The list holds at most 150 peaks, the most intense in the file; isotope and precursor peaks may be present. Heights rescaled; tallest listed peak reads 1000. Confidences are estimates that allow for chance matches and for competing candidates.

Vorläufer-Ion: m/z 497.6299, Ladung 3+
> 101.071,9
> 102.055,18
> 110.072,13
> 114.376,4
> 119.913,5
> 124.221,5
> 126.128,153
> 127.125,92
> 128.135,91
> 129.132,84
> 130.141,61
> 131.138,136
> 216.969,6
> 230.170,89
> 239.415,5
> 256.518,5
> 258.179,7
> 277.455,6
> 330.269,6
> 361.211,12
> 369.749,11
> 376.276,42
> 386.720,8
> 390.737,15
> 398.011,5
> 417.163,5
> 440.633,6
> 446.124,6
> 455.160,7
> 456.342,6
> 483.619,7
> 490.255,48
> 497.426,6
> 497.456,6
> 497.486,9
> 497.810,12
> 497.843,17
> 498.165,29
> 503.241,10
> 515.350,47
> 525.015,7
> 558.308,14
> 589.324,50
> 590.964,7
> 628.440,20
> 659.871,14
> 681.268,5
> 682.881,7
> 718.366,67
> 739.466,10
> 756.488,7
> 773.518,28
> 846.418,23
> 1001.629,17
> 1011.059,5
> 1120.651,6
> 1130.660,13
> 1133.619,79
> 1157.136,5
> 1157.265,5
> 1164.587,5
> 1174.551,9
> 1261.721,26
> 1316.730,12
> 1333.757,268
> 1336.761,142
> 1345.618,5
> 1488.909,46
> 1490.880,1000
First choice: [TMT6plex]-MEVEQLRK[TMT6plex]
Conf.: 0.99
Modifications: a TMT 6/10/11-plex tag on the N-terminus and a TMT 6/10/11-plex tag on K8
Molecular formula: C59[13C]8H117N15[15N]2O18S
Precursor error: -0.9 ppm
Matched intensity: 71%
Backbone bonds with an ion: 6 of 7
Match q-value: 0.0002
Organism: Mus musculus
Measured neutral mass: 1489.868 Da
Order taken from the database: L6-R7
Assigned peaks:
376.276 → y(1)
773.518 → y(4)
1001.629 → y(6)
1130.660 → y(7)
361.211 → b(1)
490.255 → b(2)
589.324 → b(3)
718.366 → b(4)
846.418 → b(5)
558.308 → b(7)(2+)
515.350 → y(2)-NH3
258.179 → y(2)-NH3(2+)
628.440 → y(3)-NH3
756.488 → y(4)-NH3
1490.880 → p
101.071 → Imm-Q
102.055 → Imm-E
230.170 → whole tag
126.128 → reporter
127.125 → reporter
128.135 → reporter
129.132 → reporter
130.141 → reporter
131.138 → reporter

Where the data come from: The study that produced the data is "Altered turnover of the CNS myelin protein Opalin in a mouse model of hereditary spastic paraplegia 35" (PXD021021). The sample derives from Mus musculus. Recorded for this sample: material: brain myelin; mixed conditions: wild type and FA2H knockout at 6, 13 and 17 months. Cleaved with trypsin. The data come from LTQ Orbitrap Velos. The software merged each recognised isotope cluster into one peak at charge 1.